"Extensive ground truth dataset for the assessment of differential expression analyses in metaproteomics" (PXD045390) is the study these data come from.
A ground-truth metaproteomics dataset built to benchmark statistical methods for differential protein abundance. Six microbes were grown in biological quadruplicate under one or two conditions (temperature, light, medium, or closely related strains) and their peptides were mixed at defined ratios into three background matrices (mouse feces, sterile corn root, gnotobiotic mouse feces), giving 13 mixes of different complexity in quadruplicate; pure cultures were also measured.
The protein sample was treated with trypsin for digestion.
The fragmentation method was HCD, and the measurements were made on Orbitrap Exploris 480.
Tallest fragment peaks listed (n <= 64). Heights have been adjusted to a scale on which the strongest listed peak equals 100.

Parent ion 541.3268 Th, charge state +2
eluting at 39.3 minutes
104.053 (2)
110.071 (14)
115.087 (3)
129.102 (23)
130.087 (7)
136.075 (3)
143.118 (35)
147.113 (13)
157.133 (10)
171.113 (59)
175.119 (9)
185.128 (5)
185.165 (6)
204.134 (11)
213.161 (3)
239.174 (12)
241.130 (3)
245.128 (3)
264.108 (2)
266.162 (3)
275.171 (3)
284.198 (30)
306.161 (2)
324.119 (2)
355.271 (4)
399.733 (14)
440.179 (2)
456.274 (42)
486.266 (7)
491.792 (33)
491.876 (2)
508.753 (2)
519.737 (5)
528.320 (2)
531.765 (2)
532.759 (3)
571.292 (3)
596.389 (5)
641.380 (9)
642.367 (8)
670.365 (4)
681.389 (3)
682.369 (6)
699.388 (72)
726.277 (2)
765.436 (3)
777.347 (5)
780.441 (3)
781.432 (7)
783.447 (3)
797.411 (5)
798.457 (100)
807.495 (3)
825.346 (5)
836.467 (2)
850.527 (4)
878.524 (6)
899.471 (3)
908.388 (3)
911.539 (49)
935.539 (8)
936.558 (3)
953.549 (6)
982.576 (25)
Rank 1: VAIVGRPNAGK (prob. 99%)
Modified residues: none; Elemental formula: C47H84N16O13; Precursor error: -1.2 ppm; Intensity explained: 80%; Bonds covered: 9 of 10; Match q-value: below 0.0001
Peak identities: 798.457 -> y8+; 699.388 -> y7+; 171.113 -> b2+; 911.539 -> y9+; 456.274 -> y9++; 143.118 -> a2+; 491.792 -> y10++; 284.198 -> b3+; 982.576 -> y10+; 129.102 -> y1-H2O+; 399.733 -> y8++; 147.113 -> y1+; 204.134 -> y2+; 157.133 -> AI-CO internal; 642.367 -> y6+; 935.539 -> b10+; 130.087 -> y1-NH3+; 486.266 -> y5+; 781.432 -> y8-NH3+; 185.165 -> IV-CO internal; 682.369 -> y7-NH3+; 878.524 -> b9+; 185.128 -> AI internal; 596.389 -> b6+; 850.527 -> a9+; 213.161 -> IV internal; 275.171 -> y3+